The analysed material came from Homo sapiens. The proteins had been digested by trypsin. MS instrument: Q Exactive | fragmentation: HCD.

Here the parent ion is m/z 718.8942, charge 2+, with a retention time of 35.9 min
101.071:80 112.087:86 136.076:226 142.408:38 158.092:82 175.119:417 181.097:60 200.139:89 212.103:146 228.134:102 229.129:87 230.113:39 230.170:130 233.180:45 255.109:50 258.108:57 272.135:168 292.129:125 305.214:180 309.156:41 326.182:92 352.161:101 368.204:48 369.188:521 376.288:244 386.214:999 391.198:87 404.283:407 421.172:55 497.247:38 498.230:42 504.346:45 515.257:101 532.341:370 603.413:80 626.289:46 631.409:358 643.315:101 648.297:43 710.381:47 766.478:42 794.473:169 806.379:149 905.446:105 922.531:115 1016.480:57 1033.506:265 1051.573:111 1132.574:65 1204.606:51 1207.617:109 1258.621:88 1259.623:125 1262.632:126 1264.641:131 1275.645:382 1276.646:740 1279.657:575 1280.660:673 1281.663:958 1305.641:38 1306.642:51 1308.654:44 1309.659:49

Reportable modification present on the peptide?
Yes. What should be reported: a TMTpro tag on the N-terminus.

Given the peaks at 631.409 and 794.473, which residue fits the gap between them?
They sit 163.064 apart, and that matches tyrosine (Y) (residue mass 163.063).

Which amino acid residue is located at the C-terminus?
Arginine, written R.

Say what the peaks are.
175.119: y1
386.214: y3
515.257: y4
643.315: y5
806.379: y6
905.446: y7
1033.506: y8
404.283: b1
532.341: b2
631.409: b3
794.473: b4
922.531: b5
1051.573: b6
158.092: y1-17
272.135: y2-17
368.204: y3-18
369.188: y3-17
497.247: y4-18
498.230: y4-17
626.289: y5-17
1016.480: y8-17
376.288: a1
504.346: a2
603.413: a3
766.478: a4
710.381: precursor-17^2
200.139: int(QV-28)
212.103: int(PN)
228.134: int(QV)
230.113: int(QE-28)
258.108: int(QE)
292.129: int(YQ)
391.198: int(QVY)
421.172: int(YQE)
101.071: imm Q
112.087: imm R-17
136.076: imm Y
305.214: intact tag

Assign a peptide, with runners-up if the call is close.
* (tmtpro)-VQVYQEPNR - confident

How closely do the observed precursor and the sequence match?
The calculated m/z equals 718.8945; accordingly, the error equals -0.4 ppm.

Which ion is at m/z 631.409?
You are looking at b3 at m/z 631.409, which corresponds to the first 3 residues (VQV), charge 1+.

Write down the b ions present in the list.
b1, b2, b3, b4, b5 and b6.

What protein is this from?
Phosphoribosyl pyrophosphate synthase-associated protein 2 (PRPSAP2, O60256), residues 49 to 57.